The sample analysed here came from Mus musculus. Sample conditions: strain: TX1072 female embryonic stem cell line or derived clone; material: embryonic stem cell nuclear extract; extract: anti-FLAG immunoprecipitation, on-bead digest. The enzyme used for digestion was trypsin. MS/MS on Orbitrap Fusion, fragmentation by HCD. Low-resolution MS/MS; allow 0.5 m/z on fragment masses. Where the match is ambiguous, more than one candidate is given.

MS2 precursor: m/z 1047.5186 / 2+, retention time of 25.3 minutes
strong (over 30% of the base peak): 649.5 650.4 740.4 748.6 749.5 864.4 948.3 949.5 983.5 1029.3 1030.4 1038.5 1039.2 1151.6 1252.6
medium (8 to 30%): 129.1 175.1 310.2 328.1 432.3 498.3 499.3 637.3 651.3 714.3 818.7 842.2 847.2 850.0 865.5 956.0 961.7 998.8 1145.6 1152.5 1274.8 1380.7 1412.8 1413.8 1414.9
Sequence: KAQGLSEQTSDTSSLESVAR
Estimated probability: 0.99
Other possibilities: none
Formula: C84H144N26O36 | Error: -0.5 ppm | Intensity explained: 36% | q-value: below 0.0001 | From protein: Transcriptional repressor NF-X1 (Nfx1, B1AY10) | Protein positions: 117-136 | Species: Mus musculus
Annotation: 1038.5 is parent-H2O++; 983.5 is y19++; 1252.6 is y12; 948.3 is y18++; 1151.6 is y11; 328.1 is b3; 1145.6 is b11; 310.2 is b3-H2O; 432.3 is y4; 1380.7 is y13; 498.3 is b5; 175.1 is y1; 714.3 is b7; 1152.5 is y11 13C